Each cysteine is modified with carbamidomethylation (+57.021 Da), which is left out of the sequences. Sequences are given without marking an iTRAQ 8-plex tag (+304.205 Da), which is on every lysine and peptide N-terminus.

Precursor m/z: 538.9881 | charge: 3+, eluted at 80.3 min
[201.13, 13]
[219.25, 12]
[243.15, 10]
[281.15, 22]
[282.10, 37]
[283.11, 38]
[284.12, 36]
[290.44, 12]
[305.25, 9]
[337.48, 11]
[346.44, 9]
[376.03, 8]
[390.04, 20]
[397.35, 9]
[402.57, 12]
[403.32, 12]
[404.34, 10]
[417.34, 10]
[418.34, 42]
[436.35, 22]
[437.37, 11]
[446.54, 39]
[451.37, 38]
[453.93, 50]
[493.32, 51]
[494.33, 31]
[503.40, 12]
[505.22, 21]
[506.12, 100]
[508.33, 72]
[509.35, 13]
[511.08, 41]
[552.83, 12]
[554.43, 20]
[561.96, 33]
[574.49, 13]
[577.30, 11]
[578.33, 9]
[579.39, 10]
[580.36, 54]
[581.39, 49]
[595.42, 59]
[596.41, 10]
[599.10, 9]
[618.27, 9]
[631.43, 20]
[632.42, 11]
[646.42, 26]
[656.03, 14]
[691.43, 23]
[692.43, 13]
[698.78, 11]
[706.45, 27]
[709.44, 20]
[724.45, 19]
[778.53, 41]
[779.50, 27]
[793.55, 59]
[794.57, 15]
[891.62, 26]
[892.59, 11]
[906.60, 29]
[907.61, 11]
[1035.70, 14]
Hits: {"TVVSSEISGK": "98%"}
Molecular formula: C56[13C]14H123N17[15N]2O23
Precursor mass error: -1.5 ppm
Intensity explained: 31%
Bond coverage: 6 of 9
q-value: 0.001
Observed mass: 1613.942 Da
Labelled peaks:
b5++: 390.04
y1: 451.37
y7++: 506.12
y2: 508.33
y2 isotope: 509.35
b7++: 511.08
b8++: 554.43
y3: 595.42
y3 isotope: 596.41
b4: 691.43
b4 isotope: 692.43
b5: 778.53
y6-H2O: 906.60

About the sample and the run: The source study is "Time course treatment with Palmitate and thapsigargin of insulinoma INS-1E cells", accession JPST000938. Source organism: Rattus rattus. Sample conditions: material: INS-1E insulinoma cells; strain: INS-1E. The proteins were cleaved with trypsin. Which instrument and fragmentation? LTQ Orbitrap Velos and CID. MS2 resolution: low (0.5 m/z tolerance).